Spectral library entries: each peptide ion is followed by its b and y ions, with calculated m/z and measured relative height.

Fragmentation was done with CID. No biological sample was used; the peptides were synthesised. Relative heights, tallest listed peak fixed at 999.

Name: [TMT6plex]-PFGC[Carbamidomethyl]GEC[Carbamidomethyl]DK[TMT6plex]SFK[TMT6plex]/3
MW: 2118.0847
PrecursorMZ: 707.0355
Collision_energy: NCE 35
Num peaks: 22
376.276 70 y1+
474.291 100 b2+
484.321 999 y4++
523.344 40 y2+
531.313 30 b3+
541.834 20 y5++
610.376 70 y3+
621.849 170 y6++
686.371 30 y7++
691.344 40 b4+
714.881 20 y8++
748.365 20 b5+
755.365 60 b9++
794.897 40 y9++
798.881 30 b10++
823.408 140 y10++
872.415 60 b11++
877.408 70 b6+
896.942 100 y11++
967.634 30 y4+
1037.438 20 b7+
1152.465 300 b8+

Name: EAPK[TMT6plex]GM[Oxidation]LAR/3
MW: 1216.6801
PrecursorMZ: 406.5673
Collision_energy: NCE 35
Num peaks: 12
175.119 500 y1+
246.156 200 y2+
253.641 400 y4++
282.152 200 y5++
328.202 200 b4++
359.240 700 y3+
430.231 100 b6++
460.781 200 y6++
509.307 999 y7++
522.292 100 b8++
563.297 200 y5+
655.398 700 b4+

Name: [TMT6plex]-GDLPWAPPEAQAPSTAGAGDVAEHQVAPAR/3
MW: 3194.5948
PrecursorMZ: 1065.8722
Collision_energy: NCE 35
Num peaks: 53
343.209 40 y3+
402.219 100 b2+
414.246 70 y4+
454.241 10 y8++
489.759 20 y9++
513.314 50 y5+
515.303 120 b3+
539.294 40 y10++
596.807 20 y11++
612.355 30 b4+
625.318 30 y12++
641.373 80 y6+
660.836 30 y13++
689.347 60 y14++
724.866 30 y15++
775.390 20 y16++
778.432 170 y7+
798.435 250 b5+
818.906 20 y17++
867.432 310 y18++
869.472 999 b6+
902.950 110 y19++
907.474 110 y8+
966.525 70 b7+
978.512 140 y9+
1067.020 10 y22++
1077.580 100 y10+
1115.546 30 y23++
1164.072 749 y24++
1192.607 90 y11+
1199.591 90 y25++
1249.628 150 y12+
1263.657 80 b10+
1278.122 30 b24++
1292.631 20 y26++
1320.666 60 y13+
1341.157 130 y27++
1342.151 110 b25++
1377.687 180 y14+
1391.716 230 b11+
1397.699 80 y28++
1427.204 140 b27++
1448.724 60 y15+
1455.213 30 y29++
1462.753 230 b12+
1475.730 20 b28++
1511.249 20 b29++
1549.772 30 y16+
1636.804 20 y17+
1646.838 10 b14+
1733.857 210 y18+
1804.894 30 y19+
1818.922 10 b16+

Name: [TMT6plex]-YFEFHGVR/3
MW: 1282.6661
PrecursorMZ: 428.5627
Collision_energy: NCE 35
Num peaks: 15
175.119 80 y1+
234.638 559 y4++
274.187 50 y2+
308.172 909 y5++
331.209 999 y3+
393.234 80 b1+
446.227 30 y7++
468.268 490 y4+
477.240 290 b5++
505.750 110 b6++
540.302 170 b2+
555.284 50 b7++
615.336 100 y5+
669.345 949 b3+
816.413 420 b4+

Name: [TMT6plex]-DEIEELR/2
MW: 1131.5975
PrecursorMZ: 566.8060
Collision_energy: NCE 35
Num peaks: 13
175.119 70 y1+
273.648 20 y4++
288.203 689 y2+
345.197 100 b1+
417.246 140 y3+
474.240 160 b2+
546.288 50 y4+
587.324 110 b3+
659.372 100 y5+
716.366 350 b4+
788.415 100 y6+
845.409 999 b5+
958.493 120 b6+

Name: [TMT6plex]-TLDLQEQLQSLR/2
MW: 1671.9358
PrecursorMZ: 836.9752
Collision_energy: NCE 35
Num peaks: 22
288.203 10 y2+
331.218 100 b1+
375.235 40 y3+
444.302 110 b2+
503.294 40 y4+
559.329 999 b3+
616.378 60 y5+
671.870 10 y11++
672.413 140 b4+
744.436 250 y6+
800.472 210 b5+
873.479 120 y7+
929.514 220 b6+
1001.537 140 y8+
1057.573 150 b7+
1114.621 929 y9+
1170.657 110 b8+
1229.648 170 y10+
1298.715 100 b9+
1342.733 110 y11+
1385.747 30 b10+
1498.831 40 b11+

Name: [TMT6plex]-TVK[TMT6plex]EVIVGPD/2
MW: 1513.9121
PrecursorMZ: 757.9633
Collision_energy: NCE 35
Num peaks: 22
231.098 30 y2+
288.119 30 y3+
331.218 10 b1+
387.187 20 y4+
430.286 10 b2+
500.271 10 y5+
508.331 430 b5++
543.324 10 y8++
564.873 789 b6++
592.858 10 y9++
614.407 999 b7++
642.918 579 b8++
691.445 120 b9++
728.383 20 y7+
787.544 10 b3+
916.587 30 b4+
1015.655 70 b5+
1085.640 20 y8+
1128.739 110 b6+
1184.709 10 y9+
1227.808 50 b7+
1284.829 40 b8+

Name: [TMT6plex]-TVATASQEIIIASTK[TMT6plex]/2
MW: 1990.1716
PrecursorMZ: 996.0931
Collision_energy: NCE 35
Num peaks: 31
331.218 180 b1+
376.276 330 y1+
430.286 360 b2+
477.323 260 y2+
487.826 20 y7++
501.323 460 b3+
564.355 699 y3+
602.371 500 b4+
635.393 999 y4+
659.893 10 y10++
673.408 529 b5+
748.477 889 y5+
760.440 310 b6+
830.988 20 y14++
861.561 769 y6+
888.499 280 b7+
974.645 629 y7+
1017.541 749 b8+
1103.687 420 y8+
1130.625 849 b9+
1231.746 280 y9+
1243.710 909 b10+
1318.778 749 y10+
1356.794 679 b11+
1389.815 400 y11+
1427.831 420 b12+
1490.863 440 y12+
1514.863 100 b13+
1561.900 440 y13+
1615.910 40 b14+
1660.968 190 y14+

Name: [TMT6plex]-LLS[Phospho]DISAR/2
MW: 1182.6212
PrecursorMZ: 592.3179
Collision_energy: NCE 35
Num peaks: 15
175.119 90 y1+
246.156 30 y2+
333.188 60 y3+
343.254 80 b1+
364.652 20 y6++
421.194 50 y7++
446.272 260 y4+
456.338 60 b2+
561.299 999 y5+
728.297 40 y6+
738.364 170 b4+
841.382 100 y7+
851.448 50 b5+
938.480 20 b6+
1009.517 40 b7+

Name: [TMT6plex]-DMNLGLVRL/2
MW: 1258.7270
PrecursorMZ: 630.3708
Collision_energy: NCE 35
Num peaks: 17
279.192 10 y5++
288.203 50 y2+
345.197 480 b1+
387.271 50 y3+
458.276 40 y8++
476.238 100 b2+
500.355 50 y4+
557.377 220 y5+
564.823 999 b8++
590.281 340 b3+
670.461 130 y6+
703.365 240 b4+
760.386 639 b5+
784.504 190 y7+
873.470 859 b6+
915.544 679 y8+
972.539 430 b7+